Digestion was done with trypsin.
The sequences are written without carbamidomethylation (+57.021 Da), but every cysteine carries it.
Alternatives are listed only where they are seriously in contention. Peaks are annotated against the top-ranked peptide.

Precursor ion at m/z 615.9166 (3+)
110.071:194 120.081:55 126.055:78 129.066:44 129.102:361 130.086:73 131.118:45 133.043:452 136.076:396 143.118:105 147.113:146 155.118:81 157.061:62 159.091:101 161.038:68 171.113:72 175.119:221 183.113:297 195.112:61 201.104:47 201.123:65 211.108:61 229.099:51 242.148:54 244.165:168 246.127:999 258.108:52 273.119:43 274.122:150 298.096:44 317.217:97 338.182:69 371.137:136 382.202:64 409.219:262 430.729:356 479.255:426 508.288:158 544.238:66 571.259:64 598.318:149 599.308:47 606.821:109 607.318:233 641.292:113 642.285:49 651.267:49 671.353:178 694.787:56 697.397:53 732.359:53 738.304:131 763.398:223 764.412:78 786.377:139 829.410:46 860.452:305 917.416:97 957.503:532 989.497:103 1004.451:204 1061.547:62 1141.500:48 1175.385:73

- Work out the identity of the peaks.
  H immonium at 110.071, C(cam) immonium at 133.043, Y immonium at 136.076, y1 at 175.119, a2 at 183.113, b2 at 211.108, y2 at 338.182, b3 at 371.137, y3 at 409.219, y4 at 508.288, y9^2 at 571.259, y10^2 at 651.267, y5 at 671.353, y11^2 at 694.787, y12^2 at 738.304, y6 at 786.377, y7 at 917.416, y8 at 1004.451, y9 at 1141.500, b10 at 1175.385

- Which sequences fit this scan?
  * [Gln->pyro-Glu]-QVCSSCHSMDYVAYR (very high, 99%)

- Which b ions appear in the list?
  b2, b3 and b10.

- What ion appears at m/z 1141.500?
  Assignment for m/z 1141.500: y9, i.e. the last 9 residues (HSMDYVAYR), charge 1+.

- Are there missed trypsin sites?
  Count: 0.

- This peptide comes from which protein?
  Cytochrome c1, heme protein, mitochondrial (Cyc1, Q9D0M3), residues 119 to 133.